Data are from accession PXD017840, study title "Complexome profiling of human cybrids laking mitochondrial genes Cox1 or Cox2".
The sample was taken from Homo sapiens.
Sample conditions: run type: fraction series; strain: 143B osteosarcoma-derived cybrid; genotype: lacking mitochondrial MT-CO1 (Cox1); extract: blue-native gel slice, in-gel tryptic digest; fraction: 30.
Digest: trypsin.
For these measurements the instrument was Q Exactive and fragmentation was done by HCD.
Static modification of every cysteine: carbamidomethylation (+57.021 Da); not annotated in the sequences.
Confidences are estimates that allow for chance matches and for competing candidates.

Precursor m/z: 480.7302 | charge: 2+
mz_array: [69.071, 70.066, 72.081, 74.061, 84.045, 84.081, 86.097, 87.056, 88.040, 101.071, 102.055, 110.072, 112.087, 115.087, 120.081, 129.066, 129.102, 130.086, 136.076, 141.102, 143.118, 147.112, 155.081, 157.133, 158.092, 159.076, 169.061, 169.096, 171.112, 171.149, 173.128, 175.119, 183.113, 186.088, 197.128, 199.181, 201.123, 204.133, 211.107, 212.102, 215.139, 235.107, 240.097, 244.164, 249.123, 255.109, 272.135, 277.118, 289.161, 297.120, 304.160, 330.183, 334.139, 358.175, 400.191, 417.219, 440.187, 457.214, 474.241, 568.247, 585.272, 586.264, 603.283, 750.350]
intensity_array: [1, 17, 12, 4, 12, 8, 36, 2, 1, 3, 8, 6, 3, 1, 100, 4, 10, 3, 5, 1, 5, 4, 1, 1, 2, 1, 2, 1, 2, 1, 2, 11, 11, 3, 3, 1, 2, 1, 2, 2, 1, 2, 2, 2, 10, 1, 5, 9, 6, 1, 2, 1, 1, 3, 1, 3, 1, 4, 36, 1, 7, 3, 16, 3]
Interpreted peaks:
175.12  y1
289.16  y2
417.22  y3
474.24  y4
603.28  y5
750.35  y6
211.11  b2
358.18  b3
158.09  y1-NH3
272.14  y2-NH3
400.19  y3-NH3
457.21  y4-NH3
585.27  y5-H2O
84.05  a1
183.11  a2
330.18  a3
186.09  int GQ
249.12  int FE-CO
277.12  int FE
334.14  int FEG
72.08  immonium V
87.06  immonium N
101.07  immonium Q
102.06  immonium E
112.09  immonium R-NH3
120.08  immonium F
Suggested sequence: [Gln->pyro-Glu]-QVFEGQNR [confident, 99%]
Modified residues: cyclisation to pyroglutamate on the N-terminus; Elemental formula: C41H61N13O14; Calculated monoisotopic mass: 959.4461 Da; Precursor mass error: -0.3 ppm; Bond coverage: 6 of 7; Protein: Protein ERGIC-53 (LMAN1, P49257); Residues: 333-340; Taxon: Homo sapiens